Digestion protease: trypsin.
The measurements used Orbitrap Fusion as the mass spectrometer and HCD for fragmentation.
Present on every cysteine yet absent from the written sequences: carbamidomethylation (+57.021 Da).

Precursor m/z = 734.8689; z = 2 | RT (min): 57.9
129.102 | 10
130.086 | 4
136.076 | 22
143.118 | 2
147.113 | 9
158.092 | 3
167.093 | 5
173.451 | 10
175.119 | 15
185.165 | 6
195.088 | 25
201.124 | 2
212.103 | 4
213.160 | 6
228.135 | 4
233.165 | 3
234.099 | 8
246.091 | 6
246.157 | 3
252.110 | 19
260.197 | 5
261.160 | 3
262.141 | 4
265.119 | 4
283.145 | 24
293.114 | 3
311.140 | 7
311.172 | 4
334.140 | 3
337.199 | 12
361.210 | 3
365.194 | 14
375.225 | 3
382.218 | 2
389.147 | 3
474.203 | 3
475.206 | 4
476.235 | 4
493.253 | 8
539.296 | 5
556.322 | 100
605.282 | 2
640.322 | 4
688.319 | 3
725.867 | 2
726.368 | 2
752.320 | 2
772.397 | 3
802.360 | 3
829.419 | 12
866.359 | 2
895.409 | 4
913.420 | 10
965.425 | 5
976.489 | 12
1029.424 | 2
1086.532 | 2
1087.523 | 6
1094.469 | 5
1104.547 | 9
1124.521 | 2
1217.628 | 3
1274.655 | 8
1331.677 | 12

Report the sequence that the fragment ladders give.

The precursor at m/z 734.8689, charge 2+, has a neutral mass of 1467.723 Da.

We read the y series from the C-terminus, starting from water plus a proton (19.018):
y1 175.119: +156.101 = R
y2 246.157: +71.038 = A
y? 556.322: +310.165 = a gap of unknown composition
y? 772.397: +216.075 = tentatively D + T, or E + S, order unknown
y? 829.419: +57.022 = G
y? 976.489: +147.070 = F
y? 1104.547: +128.058 = Q
y? 1217.628: +113.081 = L/I
y? 1274.655: +57.027 = G
y? 1331.677: +57.022 = G
Difference between MH+ and the last y ion: 137.05 = H

In the b series, reading runs from the N-terminus and begins at a proton (1.007):
b2 195.088: +194.081 = tentatively G + H, order unknown
b3 252.110: +57.022 = G
b4 365.194: +113.084 = L/I
b5 493.253: +128.059 = Q
b6 640.322: +147.069 = F
b? 913.420: +273.098 = tentatively C(+57.02) + L/I, or S + W, order unknown
b? 1124.521: +211.101 = tentatively N + P, order unknown
The whole peptide (MH+ - H2O) lies 326.20 above the last b ion, matching a gap of unknown composition

Between the cleavages of b 1124.521 and y 246.157, by the precursor mass: 99.06 = V

These singly charged ions give only part of the sequence: HGGLQFG<gap 216.075><gap 211.101>VAR. Each L may be isoleucine.

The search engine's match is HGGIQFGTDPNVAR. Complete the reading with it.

TD weighs 216.075, for the gap of 216.075.
PN weighs 211.096, for the gap of 211.101.
Total: 1467.722 Da calculated, 1467.723 Da from the precursor.

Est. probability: 0.99
Marked peaks:
y1-NH3: 158.092
a2: 167.093
y1: 175.119
b2: 195.088
internal-PN: 212.103
internal-GGI: 228.135
b3-H2O: 234.099
y2: 246.157
b3: 252.110
internal-PNV: 311.172
a4: 337.199
b4: 365.194
b5: 493.253
y5-NH3: 539.296
y5: 556.322
b6: 640.322
p-H2O^2: 725.867
p-H2O^2 13C: 726.368
y7: 772.397
y8: 829.419
b9-H2O: 895.409
b9: 913.420
y9: 976.489
y10-H2O: 1086.532
y10-NH3: 1087.523
y10: 1104.547
b11: 1124.521
y11: 1217.628
y12: 1274.655
y13: 1331.677